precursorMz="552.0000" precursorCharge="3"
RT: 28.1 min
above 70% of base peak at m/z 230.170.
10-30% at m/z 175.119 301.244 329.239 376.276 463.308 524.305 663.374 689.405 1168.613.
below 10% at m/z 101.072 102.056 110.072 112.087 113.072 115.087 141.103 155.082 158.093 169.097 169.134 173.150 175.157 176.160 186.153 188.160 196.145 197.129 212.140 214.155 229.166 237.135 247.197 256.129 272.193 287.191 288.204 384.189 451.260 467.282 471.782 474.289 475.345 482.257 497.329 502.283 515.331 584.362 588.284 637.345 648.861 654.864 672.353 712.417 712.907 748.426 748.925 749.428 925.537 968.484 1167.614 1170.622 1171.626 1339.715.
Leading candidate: (+229.16)-VPASQPRPESK(+229.16) (90%)
Chemical formula: C67[13C]8H126N18[15N]2O21; Calculated mass: 1652.9615 Da; Precursor mass error: +10.0 ppm; Matched intensity: 54%; Bonds covered: 7 of 10; Source protein: Ras GTPase-activating protein-binding protein 1 (G3bp1, P97855); Order not shown by the fragments: P2-A3, P6-R7, P8-E9
Fragment assignments: [(376.276, "y1"), (463.308, "y2"), (689.405, "y4"), (471.782, "y6^2"), (663.374, "y10^2"), (329.239, "b1"), (497.329, "b3"), (584.362, "b4"), (712.417, "b5"), (925.537, "y6-NH3"), (654.864, "y10-NH3^2"), (474.289, "b7-H2O^2"), (301.244, "a1"), (256.129, "internal-PAS"), (384.189, "internal-PASQ"), (637.345, "internal-PASQPR"), (101.072, "imm Q"), (102.056, "imm E"), (112.087, "imm R-NH3"), (230.170, "tag ion")]

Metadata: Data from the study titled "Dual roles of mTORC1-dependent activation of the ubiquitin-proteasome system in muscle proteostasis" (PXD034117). The analysed material came from Mus musculus. The sample: material: skeletal muscle. Enzyme used for proteolysis: trypsin. These spectra were measured on Q Exactive HF.